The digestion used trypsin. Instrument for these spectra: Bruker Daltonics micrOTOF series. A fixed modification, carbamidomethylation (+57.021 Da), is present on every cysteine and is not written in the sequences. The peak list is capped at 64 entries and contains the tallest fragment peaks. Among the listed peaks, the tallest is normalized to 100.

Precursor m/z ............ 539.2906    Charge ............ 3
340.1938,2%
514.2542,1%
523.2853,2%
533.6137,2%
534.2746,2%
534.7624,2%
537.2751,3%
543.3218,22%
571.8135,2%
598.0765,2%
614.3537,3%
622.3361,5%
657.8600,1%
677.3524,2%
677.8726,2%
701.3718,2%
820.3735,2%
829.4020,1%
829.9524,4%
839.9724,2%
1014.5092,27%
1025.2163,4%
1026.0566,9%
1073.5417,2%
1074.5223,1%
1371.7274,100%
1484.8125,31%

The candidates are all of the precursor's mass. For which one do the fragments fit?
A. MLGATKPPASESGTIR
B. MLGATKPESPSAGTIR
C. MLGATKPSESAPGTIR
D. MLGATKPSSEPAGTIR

C fits best. Matched b and y ions: 6 for A, 6 for B, 10 for C and 7 for D.

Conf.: firm, 99%
Peaks accounted for: 1371.73 y14; 1484.81 y15; 1014.51 y10; 543.32 y5; 622.34 y12^2; 614.35 y6; 537.28 b11^2; 677.35 y14-H2O^2; 1073.54 b11; 533.61 precursor-NH3^3; 571.81 y11^2; 657.86 y13^2